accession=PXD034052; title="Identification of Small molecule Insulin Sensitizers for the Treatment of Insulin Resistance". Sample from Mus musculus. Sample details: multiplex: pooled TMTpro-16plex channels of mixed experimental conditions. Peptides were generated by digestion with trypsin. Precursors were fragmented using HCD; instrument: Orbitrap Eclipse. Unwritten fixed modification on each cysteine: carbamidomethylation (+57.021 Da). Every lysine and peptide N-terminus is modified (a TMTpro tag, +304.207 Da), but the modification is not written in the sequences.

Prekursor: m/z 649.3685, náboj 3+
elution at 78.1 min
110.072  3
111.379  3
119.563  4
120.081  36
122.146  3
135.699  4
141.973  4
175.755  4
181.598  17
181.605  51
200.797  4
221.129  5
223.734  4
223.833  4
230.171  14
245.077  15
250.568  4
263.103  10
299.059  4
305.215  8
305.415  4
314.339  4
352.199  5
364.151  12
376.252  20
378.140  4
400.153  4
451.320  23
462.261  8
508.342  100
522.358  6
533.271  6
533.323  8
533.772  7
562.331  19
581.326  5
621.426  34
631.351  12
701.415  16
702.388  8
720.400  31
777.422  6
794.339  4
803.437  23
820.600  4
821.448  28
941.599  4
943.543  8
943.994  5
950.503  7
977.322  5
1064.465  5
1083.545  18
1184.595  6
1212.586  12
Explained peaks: 451.320 (y1), 508.342 (y2), 621.426 (y3), 462.261 (y10 3+), 376.252 (b1), 562.331 (b2), 720.400 (b4), 821.448 (b5), 1083.545 (b7), 1212.586 (b8), 631.351 (b3-H2O), 702.388 (b4-H2O), 803.437 (b5-H2O), 950.503 (b6-H2O), 1184.595 (a8), 245.077 (internal DE), 263.103 (internal FD), 364.151 (internal TFD), 120.081 (imm F), 305.215 (tag ion)
ID: AWSATFDELIGK - secure
Formula: C78[13C]14H142N16[15N]4O25
Calculated monoisotopic mass: 1945.0806 Da
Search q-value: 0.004
Organism: Mus musculus